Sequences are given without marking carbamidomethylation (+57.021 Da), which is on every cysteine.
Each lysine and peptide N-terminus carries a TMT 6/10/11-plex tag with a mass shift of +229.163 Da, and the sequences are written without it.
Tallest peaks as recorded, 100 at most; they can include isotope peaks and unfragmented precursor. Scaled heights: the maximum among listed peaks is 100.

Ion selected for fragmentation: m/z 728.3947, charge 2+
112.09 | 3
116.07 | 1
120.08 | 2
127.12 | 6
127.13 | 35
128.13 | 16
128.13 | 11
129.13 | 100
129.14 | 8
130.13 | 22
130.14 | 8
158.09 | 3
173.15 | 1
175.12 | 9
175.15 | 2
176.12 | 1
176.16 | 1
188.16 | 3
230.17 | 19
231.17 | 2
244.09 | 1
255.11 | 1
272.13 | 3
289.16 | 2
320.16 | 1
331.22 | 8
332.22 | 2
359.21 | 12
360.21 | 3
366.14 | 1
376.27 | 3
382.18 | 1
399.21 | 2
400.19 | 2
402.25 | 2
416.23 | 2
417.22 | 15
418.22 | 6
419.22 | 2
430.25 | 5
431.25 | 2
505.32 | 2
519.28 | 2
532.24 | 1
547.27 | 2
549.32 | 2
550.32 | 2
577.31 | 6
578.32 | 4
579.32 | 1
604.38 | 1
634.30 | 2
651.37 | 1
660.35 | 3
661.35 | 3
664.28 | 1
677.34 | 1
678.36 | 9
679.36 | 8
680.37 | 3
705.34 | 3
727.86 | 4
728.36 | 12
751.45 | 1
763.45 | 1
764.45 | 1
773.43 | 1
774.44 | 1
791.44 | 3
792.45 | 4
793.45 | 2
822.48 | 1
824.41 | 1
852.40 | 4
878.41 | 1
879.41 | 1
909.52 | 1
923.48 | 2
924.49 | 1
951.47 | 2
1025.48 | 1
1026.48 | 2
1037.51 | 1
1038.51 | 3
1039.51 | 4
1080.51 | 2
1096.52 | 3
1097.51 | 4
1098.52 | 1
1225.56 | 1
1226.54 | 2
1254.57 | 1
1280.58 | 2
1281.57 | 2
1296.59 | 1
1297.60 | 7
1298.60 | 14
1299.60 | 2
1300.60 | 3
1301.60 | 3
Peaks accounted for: 376.27 -> y1; 505.32 -> y2; 604.38 -> y3; 751.45 -> y4; 822.48 -> y5; 909.52 -> y6; 359.21 -> b1; 416.23 -> b2; 547.27 -> b3; 634.30 -> b4; 705.34 -> b5; 852.40 -> b6; 951.47 -> b7; 1080.51 -> b8; 331.22 -> a1; 519.28 -> a3; 677.34 -> a5; 824.41 -> a6; 923.48 -> a7; 120.08 -> immonium F; 230.17 -> whole tag; 127.12 -> reporter; 127.13 -> reporter; 128.13 -> reporter; 128.13 -> reporter; 129.13 -> reporter; 129.14 -> reporter; 130.13 -> reporter; 130.14 -> reporter; 231.17 -> whole tag iso1; 332.22 -> a1 iso1; 360.21 -> b1 iso1; 924.49 -> a7 iso1
Proposed sequence: EGMSAFVEK (prob. 99%)
Calculated monoisotopic mass: 1454.7845 Da | Mass error: -6.6 ppm | Matched intensity: 58% | Observed mass: 1454.775 Da | Order not fixed by the main ion series: none

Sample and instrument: The peptides come from proteins digested with trypsin. The data were collected using HCD fragmentation.